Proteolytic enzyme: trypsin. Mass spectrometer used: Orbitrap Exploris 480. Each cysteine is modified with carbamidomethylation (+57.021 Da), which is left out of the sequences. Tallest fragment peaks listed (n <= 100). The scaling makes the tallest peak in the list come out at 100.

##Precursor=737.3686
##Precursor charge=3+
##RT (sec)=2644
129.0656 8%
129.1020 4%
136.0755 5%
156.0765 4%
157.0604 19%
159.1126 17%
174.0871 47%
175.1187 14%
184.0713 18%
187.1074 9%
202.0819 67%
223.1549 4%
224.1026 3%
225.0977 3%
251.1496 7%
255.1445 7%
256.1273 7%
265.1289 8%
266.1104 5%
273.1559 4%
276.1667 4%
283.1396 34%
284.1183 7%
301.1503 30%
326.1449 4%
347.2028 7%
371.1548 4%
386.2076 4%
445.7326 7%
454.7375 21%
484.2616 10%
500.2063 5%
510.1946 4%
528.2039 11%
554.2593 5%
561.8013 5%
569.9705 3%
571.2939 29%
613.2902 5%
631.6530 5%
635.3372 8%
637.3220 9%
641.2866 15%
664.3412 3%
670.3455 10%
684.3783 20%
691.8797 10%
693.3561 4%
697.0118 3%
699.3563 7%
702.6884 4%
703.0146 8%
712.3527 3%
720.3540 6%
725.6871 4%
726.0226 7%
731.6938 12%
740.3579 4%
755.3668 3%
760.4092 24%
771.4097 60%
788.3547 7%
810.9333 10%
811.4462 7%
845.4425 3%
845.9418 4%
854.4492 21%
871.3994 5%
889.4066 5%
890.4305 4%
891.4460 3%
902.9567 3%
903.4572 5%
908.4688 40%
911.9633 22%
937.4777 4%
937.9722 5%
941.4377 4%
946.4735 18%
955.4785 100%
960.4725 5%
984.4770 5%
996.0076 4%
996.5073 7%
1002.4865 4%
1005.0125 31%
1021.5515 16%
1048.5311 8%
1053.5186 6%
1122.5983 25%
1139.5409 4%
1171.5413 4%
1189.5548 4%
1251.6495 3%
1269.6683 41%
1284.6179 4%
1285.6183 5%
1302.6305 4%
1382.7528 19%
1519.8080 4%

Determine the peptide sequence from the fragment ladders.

The precursor ion (m/z 737.3686, charge 3+) has a neutral mass of 2209.084 Da.

y-ion series, C-terminus onward, starting at 19.018 (water plus a proton):
y1 175.1187: +156.1009 = R
y2 276.1667: +101.0480 = T
y3 347.2028: +71.0361 = A
y4 484.2616: +137.0588 = H
y5 571.2939: +87.0323 = S
y6 684.3783: +113.0844 = L/I
y7 771.4097: +87.0314 = S
y8 908.4688: +137.0591 = H
y9 1021.5515: +113.0827 = L/I
y10 1122.5983: +101.0468 = T
y11 1269.6683: +147.0700 = F
y12 1382.7528: +113.0845 = L/I
y13 1519.8080: +137.0552 = H
The last y ion falls 690.28 short of MH+, which corresponds to a stretch that the mass alone does not identify

b series, read from the N-terminus, starting from a proton (1.007):
b2 202.0819: +201.0746 = a gap (could be N + S, in either order)
b3 301.1503: +99.0684 = V
b? 941.4377: +640.2874 = a stretch that the mass alone does not identify
b? 1189.5548: +248.1171 = a gap (could be F + T, in either order)
b? 1302.6305: +113.0757 = L/I

The complement of y 1519.8080 lies 390.14 from b 301.1503: a stretch that the mass alone does not identify

So far the sequence reads [gap 201.0746]V[gap 390.14]HLFTLHSLSHATR, with masses in place of the unread parts. Any L could be I.

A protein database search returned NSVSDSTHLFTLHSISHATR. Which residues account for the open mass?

Gap 201.0746 -> NS (201.075)
Gap 390.14 -> SDST (390.139)
Peptide mass: 2209.088 Da (calculated).

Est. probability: 99%
Ions assigned:
internal SV-CO	159.1126
a2	174.0871
y1	175.1187
b2-H2O	184.0713
internal SV	187.1074
b2	202.0819
internal HL-CO	223.1549
internal HS	225.0977
internal HL	251.1496
a3	273.1559
y2	276.1667
b3-H2O	283.1396
b3	301.1503
internal STH	326.1449
y3	347.2028
b4-NH3	371.1548
y7^2	386.2076
y8-H2O^2	445.7326
y8^2	454.7375
y4	484.2616
y10^2	561.8013
y5	571.2939
y11^2	635.3372
y17^3	637.3220
y18^3	670.3455
y6	684.3783
y12^2	691.8797
y19^3	699.3563
b13^2	720.3540
prec-NH3^3	731.6938
y13^2	760.4092
y7	771.4097
y14^2	810.9333
y15-H2O^2	845.4425
y15-NH3^2	845.9418
y15^2	854.4492
y8-NH3	891.4460
y16-H2O^2	902.9567
y16-NH3^2	903.4572
y8	908.4688
y16^2	911.9633
b9	941.4377
y17-H2O^2	946.4735
y17^2	955.4785
y18-H2O^2	996.0076
y18-NH3^2	996.5073
y18^2	1005.0125
y9	1021.5515
y19^2	1048.5311
y10	1122.5983
b11-H2O	1171.5413
b11	1189.5548
y11-H2O	1251.6495
y11	1269.6683
b12-H2O	1284.6179
b12-H2O+i	1285.6183
b12	1302.6305
y12	1382.7528
y13	1519.8080